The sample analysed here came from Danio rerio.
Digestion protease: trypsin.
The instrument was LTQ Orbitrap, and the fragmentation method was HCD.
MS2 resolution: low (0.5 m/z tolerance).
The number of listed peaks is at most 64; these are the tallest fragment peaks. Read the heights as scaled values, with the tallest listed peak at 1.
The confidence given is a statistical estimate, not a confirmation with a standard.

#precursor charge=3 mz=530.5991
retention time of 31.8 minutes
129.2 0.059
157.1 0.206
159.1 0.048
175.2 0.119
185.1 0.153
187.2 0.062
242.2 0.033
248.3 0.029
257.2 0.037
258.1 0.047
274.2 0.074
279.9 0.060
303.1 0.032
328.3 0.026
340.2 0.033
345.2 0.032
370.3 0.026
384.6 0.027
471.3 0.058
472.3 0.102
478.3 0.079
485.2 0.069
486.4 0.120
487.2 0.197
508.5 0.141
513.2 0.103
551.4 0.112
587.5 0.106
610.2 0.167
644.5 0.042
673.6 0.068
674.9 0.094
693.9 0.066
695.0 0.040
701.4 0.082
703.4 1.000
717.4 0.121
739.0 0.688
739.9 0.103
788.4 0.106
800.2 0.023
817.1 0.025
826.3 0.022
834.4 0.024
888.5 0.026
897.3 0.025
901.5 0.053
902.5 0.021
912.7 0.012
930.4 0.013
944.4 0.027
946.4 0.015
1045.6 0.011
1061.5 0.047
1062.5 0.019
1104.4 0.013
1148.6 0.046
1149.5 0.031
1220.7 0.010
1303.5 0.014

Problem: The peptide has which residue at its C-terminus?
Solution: Residue: arginine (R).

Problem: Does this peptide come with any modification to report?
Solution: Yes, as follows: carbamidomethylation on C7.

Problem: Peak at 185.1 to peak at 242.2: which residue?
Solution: They sit 57.1 apart, and that matches glycine (G) (residue mass 57.0).

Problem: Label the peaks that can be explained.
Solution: a2 or y1-H2O (157.1), y1 (175.2), b2 (185.1), b3 (242.2), y2 (303.1), b7++ (345.2), y13-H2O+++ (487.2), b11++ (587.5), y10++ (610.2), b12++ (644.5), y11++ (674.9), y12++ (703.4), y5 (717.4), y13++ (739.0), y6 (788.4), y7 (901.5), y7 M+1 (902.5), y8 (1061.5), y8 M+1 (1062.5), y9 (1148.6), y9 M+1 (1149.5)

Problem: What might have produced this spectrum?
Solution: IAGEASC[Carbamidomethyl]LAHYNKR
Reliability: 0.99

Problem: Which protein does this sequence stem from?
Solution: Histone H2B (si:dkey-261m9.19, X1WDH8), residues 72 to 85.

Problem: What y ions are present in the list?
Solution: y1, y2, y5, y6, y7, y8, y9, y10, y11, y12 and y13.

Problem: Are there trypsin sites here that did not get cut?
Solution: 1 (after K13).

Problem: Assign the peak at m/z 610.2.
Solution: m/z 610.2 is y10++: the last 10 residues (ASCLAHYNKR), charge 2+.